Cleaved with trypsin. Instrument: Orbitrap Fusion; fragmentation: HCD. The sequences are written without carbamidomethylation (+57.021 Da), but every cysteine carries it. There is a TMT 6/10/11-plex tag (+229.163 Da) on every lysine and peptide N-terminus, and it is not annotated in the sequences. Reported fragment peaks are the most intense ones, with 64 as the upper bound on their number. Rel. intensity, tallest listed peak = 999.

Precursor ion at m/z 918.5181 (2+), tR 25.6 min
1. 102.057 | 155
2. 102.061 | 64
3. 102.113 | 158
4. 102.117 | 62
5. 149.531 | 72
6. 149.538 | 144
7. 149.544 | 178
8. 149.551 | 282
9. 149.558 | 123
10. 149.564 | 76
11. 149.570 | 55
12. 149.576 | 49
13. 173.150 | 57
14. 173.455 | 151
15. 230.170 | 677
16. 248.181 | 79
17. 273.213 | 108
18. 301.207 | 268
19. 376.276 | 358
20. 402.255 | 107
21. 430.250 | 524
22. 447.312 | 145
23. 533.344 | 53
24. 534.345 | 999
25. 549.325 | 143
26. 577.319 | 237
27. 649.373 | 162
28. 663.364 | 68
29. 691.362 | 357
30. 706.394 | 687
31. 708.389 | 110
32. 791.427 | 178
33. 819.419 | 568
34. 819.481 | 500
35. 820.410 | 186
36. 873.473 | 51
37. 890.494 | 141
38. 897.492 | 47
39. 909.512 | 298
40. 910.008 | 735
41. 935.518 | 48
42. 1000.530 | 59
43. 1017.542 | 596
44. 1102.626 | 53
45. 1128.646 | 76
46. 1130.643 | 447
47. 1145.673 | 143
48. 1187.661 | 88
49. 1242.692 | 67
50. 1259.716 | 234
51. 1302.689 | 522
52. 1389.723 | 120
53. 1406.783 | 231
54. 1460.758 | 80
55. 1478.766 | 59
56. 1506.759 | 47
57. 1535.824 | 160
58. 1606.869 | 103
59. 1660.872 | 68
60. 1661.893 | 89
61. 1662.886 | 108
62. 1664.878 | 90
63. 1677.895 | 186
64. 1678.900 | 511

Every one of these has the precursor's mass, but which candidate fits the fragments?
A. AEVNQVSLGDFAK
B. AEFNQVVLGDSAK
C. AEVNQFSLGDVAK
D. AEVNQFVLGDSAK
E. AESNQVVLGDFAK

It's B: AEFNQVVLGDSAK. Matching b and y ions: 8 for A, 20 for B, 8 for C, 16 for D and 8 for E.

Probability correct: 0.99
Annotation:
tag ion	230.170
a1	273.213
b1	301.207
y1	376.276
a2	402.255
b2	430.250
y2	447.312
y3	534.345
a3	549.325
b3	577.319
y4	649.373
a4	663.364
b4	691.362
y5	706.394
a5	791.427
b5	819.419
y6	819.481
prec-18^2	909.512
prec-17^2	910.008
b7-17	1000.530
y9-17	1128.646
b8	1130.643
y9	1145.673
b9	1187.661
y10-17	1242.692
y10	1259.716
b10	1302.689
b11	1389.723
y11	1406.783
b12	1460.758
y12	1535.824